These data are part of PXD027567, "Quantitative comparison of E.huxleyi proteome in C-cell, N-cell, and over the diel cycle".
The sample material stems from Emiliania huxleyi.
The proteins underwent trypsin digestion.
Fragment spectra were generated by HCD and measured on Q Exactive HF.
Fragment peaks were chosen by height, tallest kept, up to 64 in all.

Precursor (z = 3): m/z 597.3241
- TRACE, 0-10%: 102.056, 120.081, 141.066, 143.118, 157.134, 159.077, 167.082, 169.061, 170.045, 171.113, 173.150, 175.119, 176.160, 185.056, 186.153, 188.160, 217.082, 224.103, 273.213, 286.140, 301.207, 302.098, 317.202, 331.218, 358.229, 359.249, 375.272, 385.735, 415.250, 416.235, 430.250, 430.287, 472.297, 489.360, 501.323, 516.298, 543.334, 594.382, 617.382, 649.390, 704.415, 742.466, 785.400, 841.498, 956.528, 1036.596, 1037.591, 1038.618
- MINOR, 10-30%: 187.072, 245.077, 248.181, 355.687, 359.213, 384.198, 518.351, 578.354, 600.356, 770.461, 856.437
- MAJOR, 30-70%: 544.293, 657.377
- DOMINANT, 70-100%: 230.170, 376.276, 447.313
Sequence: [+229.1629]-AGGEPSGALGDAMAK[+229.1629]
P(correct): 0.99
Formula: C70[13C]8H130N18[15N]2O25S
Explained intensity: 48%
Backbone bonds with an ion: 10 of 14
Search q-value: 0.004
Measured neutral mass: 1788.950 Da
Residues whose order the peaks leave open: P5-G7, L9-D11
Marked peaks:
376.276 → y1
447.313 → y2
578.354 → y3
649.390 → y4
301.207 → b1
358.229 → b2
415.250 → b3
544.293 → b4
785.400 → b7
856.437 → b8
359.249 → y1-NH3
430.287 → y2-NH3
273.213 → a1
516.298 → a4
286.140 → LGD internal
102.056 → imm E
230.170 → cleaved tag